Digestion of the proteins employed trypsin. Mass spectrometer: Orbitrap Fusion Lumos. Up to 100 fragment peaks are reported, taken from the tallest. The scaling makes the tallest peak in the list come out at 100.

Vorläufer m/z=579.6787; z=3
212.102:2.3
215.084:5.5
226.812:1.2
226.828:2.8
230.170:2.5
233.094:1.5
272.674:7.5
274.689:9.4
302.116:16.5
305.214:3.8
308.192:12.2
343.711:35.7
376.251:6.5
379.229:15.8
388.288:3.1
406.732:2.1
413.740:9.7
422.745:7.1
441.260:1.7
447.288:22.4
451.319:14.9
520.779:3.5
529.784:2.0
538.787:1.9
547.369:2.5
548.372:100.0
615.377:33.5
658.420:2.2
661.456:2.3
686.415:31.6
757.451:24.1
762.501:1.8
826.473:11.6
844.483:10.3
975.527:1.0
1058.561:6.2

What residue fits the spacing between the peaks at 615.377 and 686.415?
They sit 71.038 apart, and that matches alanine (A) (residue mass 71.037).

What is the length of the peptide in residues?
It contains 12 residues.

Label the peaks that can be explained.
215.084,int(MT-H2O)
233.094,int(MT)
274.689,y2++
305.214,whole tag
376.251,b1
447.288,b2
451.319,y1
548.372,y2
615.377,b4
658.420,a5
661.456,y3
686.415,b5
757.451,b6
762.501,y4
826.473,b7-H2O
844.483,b7
975.527,b8
1058.561,b9-H2O

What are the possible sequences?
- (tmtpro)-AAPAAASMTIPK(tmtpro): near certain

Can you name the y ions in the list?
y1, y2, y3 and y4.